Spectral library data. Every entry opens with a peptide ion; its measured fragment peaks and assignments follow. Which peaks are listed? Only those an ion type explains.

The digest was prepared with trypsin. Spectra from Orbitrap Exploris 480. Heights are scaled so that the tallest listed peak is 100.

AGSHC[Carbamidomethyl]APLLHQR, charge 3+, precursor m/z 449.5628
110.071 70 immonium H
112.087 8 immonium R-NH3
129.066 5 b2
175.119 40 y1
220.622 16 y3++
277.165 6 y4++
286.152 4 y2-NH3
292.616 4 b6++
303.178 15 y2
335.150 21 b4-H2O
379.209 5 internal LHQ
440.236 72 y3
497.767 4 y8++
513.187 10 b5
536.296 8 y4-NH3
553.320 100 y4
556.232 4 a6
584.223 36 b6
649.381 4 y5-NH3
666.404 97 y5
681.276 11 b7
763.456 42 y6
766.365 5 a8
794.359 18 b8
994.527 6 y8
1131.582 15 y9
1346.682 15 precursor
Confidence in the match: 99%

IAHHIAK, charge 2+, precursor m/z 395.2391
110.071 30 immonium H
129.102 36 y1-H2O
130.086 24 y1-NH3
147.113 31 y1
157.133 20 a2
181.108 2 internal AH-CO
185.128 8 b2
200.140 4 y2-H2O
201.124 1 y2-NH3
209.103 10 internal AH
218.150 16 y2
223.156 9 internal HI-CO
230.128 1 b4++
247.130 4 internal HH-CO
251.151 19 internal HI
275.125 22 internal HH
304.177 7 b3-H2O
322.187 24 b3
331.235 9 y3
346.162 23 internal AHH
388.209 13 internal HHI
431.251 19 a4
441.236 3 b4-H2O
450.281 2 y4-H2O
459.246 53 b4
468.293 38 y4
544.334 12 a5
572.329 15 b5
605.351 91 y5
615.371 2 a6
643.369 9 b6
676.388 100 y6
789.473 19 precursor
Confidence in the match: 99%

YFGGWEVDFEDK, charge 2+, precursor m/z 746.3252
120.081 54 immonium F
129.102 24 y1-H2O
130.086 15 y1-NH3
136.076 92 immonium Y
147.113 23 y1
159.092 13 immonium W
244.130 6 y2-H2O
262.140 13 y2
283.144 74 a2
301.130 6 internal GGW
311.139 12 b2
373.172 8 y3-H2O
391.182 6 y3
430.171 7 internal GGWE
441.198 8 y7++
538.250 27 y4
653.277 30 y5
752.345 27 y6
863.374 8 y7-H2O
881.388 30 y7
1067.466 14 y8
1124.488 20 y9
1181.509 100 y10
1328.577 17 y11
Confidence in the match: 99%

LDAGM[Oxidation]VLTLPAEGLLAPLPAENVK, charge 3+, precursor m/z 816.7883
129.102 6 y1-H2O
141.102 3 internal PA-CO
143.118 3 internal GL-CO
147.113 2 y1
169.097 7 internal PA
171.113 3 internal GL
183.149 9 internal LP-CO
185.165 2 internal VL-CO
187.144 2 internal LT-CO
199.181 2 internal LL-CO
211.144 7 internal LP
213.160 2 internal VL
215.139 2 internal LT
227.176 2 internal LL
229.118 3 b2
258.108 2 internal AEG
282.182 2 internal LPA
298.140 13 internal PAE
300.156 2 b3
355.161 17 internal PAEG
360.224 4 y3
391.129 3 internal DAGM[Oxidation]
412.184 6 internal PAEN
434.251 3 y8++
468.245 4 internal PAEGL
489.265 4 y4
504.211 2 b5
511.250 10 internal PAENV
539.282 2 b6-CH4SO
581.330 3 internal PAEGLL
603.280 6 b6
622.318 2 internal PLPAEN
640.329 2 y6-NH3
652.363 4 b7-CH4SO
657.356 81 y6
716.361 4 b7
770.441 6 y7
799.403 17 b8-H2O
867.492 100 y8
912.486 19 b9-H2O
930.497 30 b9
938.531 33 y9
1051.623 12 y10
1098.584 4 b11
1266.637 7 b13-H2O
1284.650 28 b13
Confidence in the match: 99%

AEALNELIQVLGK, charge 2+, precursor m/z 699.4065
129.102 28 y1-H2O
130.086 10 y1-NH3
147.113 16 y1
173.092 43 a2
186.123 7 y2-H2O
187.108 6 y2-NH3
199.181 8 internal LI-CO
201.087 94 b2
204.134 37 y2
215.139 9 internal EL-CO
227.176 5 internal LI
228.135 13 internal LN
242.150 6 internal IQ
243.134 9 internal EL
244.093 11 internal NE
272.125 90 b3
299.172 8 internal ALN
314.172 6 internal EAL
317.218 30 y3
341.218 13 internal IQV
355.234 10 internal LIQ
357.177 27 internal LNE
357.213 8 a4
385.209 5 b4
416.287 25 y4
428.214 9 internal EALN
454.303 11 internal LIQV
470.262 13 internal LNEL
482.224 8 b5-NH3
527.319 13 y5-NH3
544.345 34 y5
611.266 14 b6-NH3
628.289 9 b6
657.429 54 y6
724.352 4 b7-NH3
770.514 48 y7
899.557 34 y8
996.574 9 y9-NH3
1013.599 100 y9
1126.686 22 y10
1180.693 4 y11-NH3
1197.723 24 y11
Confidence in the match: 99%